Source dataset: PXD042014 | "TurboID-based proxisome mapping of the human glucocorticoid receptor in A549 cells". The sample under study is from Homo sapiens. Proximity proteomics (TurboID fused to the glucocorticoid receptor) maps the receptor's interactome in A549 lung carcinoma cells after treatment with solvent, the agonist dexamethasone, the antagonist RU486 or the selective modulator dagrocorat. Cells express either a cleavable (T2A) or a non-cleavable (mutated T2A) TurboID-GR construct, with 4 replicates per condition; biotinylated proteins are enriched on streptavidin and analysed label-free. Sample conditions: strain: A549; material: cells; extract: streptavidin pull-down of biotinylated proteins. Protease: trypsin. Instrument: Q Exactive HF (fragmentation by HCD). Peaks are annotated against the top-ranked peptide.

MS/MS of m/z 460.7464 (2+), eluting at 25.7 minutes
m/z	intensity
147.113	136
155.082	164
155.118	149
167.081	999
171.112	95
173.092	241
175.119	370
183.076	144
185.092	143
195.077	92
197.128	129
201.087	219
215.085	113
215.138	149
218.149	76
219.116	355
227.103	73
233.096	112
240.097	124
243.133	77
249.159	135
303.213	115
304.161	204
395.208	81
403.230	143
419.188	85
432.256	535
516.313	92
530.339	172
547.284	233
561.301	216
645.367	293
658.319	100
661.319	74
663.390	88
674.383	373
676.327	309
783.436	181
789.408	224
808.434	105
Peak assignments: 175.119 = y_1; 219.116 = a_2; 432.256 = y_4; 561.301 = y_5; 674.383 = y_6
Proposed peptide: M(ox)VLESVAR 99%
Molecular formula: C38H69N11O13S | Calculated monoisotopic mass: 919.4797 Da | Precursor mass error: -1.6 ppm | Matched intensity: 24% | Bonds covered: 4 of 7 | Protein match: CDGSH iron-sulfur domain-containing protein 2 (CISD2, Q8N5K1) | Species: Homo sapiens | Measured neutral mass: 919.478 Da